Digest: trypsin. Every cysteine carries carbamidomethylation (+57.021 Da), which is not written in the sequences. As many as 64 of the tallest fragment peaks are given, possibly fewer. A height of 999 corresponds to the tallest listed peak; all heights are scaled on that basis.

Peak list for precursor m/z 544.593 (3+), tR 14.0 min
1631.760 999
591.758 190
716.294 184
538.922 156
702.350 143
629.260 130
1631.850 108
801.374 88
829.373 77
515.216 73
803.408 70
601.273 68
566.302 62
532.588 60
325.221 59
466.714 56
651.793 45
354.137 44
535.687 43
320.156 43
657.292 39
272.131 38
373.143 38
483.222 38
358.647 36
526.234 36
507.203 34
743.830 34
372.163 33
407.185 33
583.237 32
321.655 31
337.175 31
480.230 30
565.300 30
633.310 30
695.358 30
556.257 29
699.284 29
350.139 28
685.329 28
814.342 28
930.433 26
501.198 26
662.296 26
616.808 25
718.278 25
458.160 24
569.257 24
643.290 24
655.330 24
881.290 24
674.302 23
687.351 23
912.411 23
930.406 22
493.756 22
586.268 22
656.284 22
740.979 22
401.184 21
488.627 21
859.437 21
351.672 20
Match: RDENNSITHDFVGK (0.99)
Modifications: none; Theoretical neutral mass: 1630.7699 Da; Explained intensity: 60%; Backbone bonds with an ion: 9 of 13; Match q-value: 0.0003; Termini: one end was not made by the enzyme; Order not fixed by the main ion series: R1-D2, F11-K14
Peak assignments: 565.300 = y5 | 702.350 = y6 | 803.408 = y7 | 272.131 = b2 | 401.184 = b3 | 515.216 = b4 | 629.260 = b5 | 716.294 = b6 | 358.647 = b6²⁺ | 829.373 = b7 | 930.433 = b8 | 591.758 = b10²⁺ | 685.329 = y6-NH3 | 493.756 = y9-NH3²⁺ | 350.139 = b6-NH3²⁺ | 912.411 = b8-H2O | 583.237 = b10-NH3²⁺ | 656.284 = b11-H2O²⁺ | 538.922 = p-NH3³⁺ | 1631.760 = p | 354.137 = int THD